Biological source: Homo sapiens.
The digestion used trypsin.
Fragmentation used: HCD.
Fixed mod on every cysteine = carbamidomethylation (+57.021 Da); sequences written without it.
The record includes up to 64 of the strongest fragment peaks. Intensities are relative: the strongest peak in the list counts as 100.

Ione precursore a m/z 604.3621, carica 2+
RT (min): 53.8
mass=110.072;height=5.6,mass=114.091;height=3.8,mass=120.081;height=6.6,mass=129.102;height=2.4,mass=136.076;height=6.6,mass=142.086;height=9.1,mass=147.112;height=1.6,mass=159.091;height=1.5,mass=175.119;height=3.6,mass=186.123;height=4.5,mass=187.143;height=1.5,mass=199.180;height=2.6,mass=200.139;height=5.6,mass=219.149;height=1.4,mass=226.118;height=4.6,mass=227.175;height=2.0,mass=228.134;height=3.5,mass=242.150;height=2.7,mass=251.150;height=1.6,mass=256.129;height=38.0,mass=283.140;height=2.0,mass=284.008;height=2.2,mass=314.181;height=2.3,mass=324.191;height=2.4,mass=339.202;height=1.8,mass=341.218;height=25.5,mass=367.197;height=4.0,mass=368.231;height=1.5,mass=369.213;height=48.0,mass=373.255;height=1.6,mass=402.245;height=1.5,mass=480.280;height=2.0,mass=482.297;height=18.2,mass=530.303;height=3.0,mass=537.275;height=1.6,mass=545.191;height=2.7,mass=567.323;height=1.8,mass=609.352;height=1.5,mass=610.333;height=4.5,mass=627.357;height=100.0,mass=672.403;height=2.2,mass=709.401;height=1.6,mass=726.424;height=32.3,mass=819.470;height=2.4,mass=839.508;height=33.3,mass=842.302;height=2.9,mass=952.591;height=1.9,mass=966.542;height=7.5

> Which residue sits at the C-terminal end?
It is arginine (R).

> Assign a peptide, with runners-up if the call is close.
* (ac)-VNILVPGAGLGR [confident, 99%]

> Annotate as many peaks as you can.
| m/z | ion |
|---|---|
| 114.091 | a1 |
| 142.086 | b1 |
| 175.119 | y1 |
| 199.180 | internal IL-CO |
| 226.118 | internal PGA |
| 227.175 | internal IL |
| 228.134 | a2 |
| 242.150 | internal AGL |
| 256.129 | b2 |
| 283.140 | internal PGAG |
| 314.181 | y7²⁺ |
| 341.218 | a3 |
| 369.213 | b3 |
| 402.245 | y4 |
| 482.297 | b4 |
| 530.303 | y6 |
| 610.333 | y7-NH3 |
| 627.357 | y7 |
| 709.401 | y8-NH3 |
| 726.424 | y8 |
| 839.508 | y9 |
| 952.591 | y10 |

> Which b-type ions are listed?
b1, b2, b3 and b4.